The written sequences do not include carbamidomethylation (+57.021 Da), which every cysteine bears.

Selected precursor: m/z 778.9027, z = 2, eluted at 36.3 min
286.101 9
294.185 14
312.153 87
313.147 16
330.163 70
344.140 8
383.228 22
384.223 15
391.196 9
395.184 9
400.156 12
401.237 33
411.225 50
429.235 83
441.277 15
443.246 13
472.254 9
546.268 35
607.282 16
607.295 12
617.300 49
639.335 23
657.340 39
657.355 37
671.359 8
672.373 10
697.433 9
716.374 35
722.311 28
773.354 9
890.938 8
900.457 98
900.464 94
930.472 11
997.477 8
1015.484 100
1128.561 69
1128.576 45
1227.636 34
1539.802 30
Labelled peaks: 294.185 y2, 312.153 b3-H2O, 330.163 b3, 391.196 y3-H2O, 401.237 a4, 411.225 b4-H2O, 429.235 b4, 546.268 y4, 607.282 internal PSVAHD, 617.300 y5, 639.335 b6-H2O, 657.340 b6, 716.374 y6, 900.457 y8, 997.477 y9-H2O, 1015.484 y9, 1128.561 y10, 1227.636 y11
Call: ESLVLDPSVAHDFK
Est. probability: 99%
Molecular formula: C70H109N17O23; Precursor mass error: +1.7 ppm; Matched intensity: 67%; Bonds covered: 8 of 13; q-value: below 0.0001; Protein: Ribonuclease R (rnr, A0A0H3CAS2); Taxon: Caulobacter vibrioides; Measured neutral mass: 1555.791 Da

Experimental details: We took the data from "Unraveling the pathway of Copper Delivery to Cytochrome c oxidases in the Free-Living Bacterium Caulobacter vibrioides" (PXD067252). The origin of the sample is Caulobacter vibrioides NA1000. Sample details: strain: NA1000; material: whole cells. Digestion: trypsin. Instrument for these spectra: timsTOF Pro.